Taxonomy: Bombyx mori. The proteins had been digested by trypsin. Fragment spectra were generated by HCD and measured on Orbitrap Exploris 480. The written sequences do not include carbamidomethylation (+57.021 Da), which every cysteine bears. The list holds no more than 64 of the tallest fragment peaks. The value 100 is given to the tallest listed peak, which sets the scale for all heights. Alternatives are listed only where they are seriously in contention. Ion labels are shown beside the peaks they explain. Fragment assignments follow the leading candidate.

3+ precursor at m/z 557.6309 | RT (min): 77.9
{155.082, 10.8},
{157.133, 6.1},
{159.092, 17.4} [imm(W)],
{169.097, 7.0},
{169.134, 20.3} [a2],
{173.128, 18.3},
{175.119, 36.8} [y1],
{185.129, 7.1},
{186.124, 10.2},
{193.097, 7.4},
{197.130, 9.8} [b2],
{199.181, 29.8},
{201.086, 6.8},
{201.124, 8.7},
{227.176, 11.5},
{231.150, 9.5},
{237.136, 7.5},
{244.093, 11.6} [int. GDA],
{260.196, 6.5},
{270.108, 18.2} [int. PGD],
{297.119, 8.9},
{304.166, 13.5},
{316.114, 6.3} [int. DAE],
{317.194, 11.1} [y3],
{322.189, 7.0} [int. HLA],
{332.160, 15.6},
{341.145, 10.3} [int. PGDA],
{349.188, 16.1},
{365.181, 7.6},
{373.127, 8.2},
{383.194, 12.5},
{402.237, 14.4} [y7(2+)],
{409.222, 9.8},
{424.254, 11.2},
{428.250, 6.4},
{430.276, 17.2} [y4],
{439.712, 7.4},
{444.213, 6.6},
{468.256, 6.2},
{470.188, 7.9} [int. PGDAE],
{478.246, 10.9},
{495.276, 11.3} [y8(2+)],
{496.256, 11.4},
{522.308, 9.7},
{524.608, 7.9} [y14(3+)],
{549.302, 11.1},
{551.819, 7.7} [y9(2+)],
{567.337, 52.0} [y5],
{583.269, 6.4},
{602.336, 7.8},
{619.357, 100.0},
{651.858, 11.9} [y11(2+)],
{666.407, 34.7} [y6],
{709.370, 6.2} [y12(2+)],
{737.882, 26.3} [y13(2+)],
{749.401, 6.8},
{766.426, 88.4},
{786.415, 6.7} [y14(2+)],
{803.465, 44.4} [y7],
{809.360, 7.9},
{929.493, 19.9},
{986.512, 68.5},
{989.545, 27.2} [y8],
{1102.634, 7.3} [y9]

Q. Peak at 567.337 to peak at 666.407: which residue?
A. The gap comes to 99.070. The residue that fits is valine (V), residue mass 99.068.

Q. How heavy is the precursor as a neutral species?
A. In daltons, 1669.871, from (m/z − 1.00728) × 3.

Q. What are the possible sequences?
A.
1. VPGDAELWHVHLAAR - secure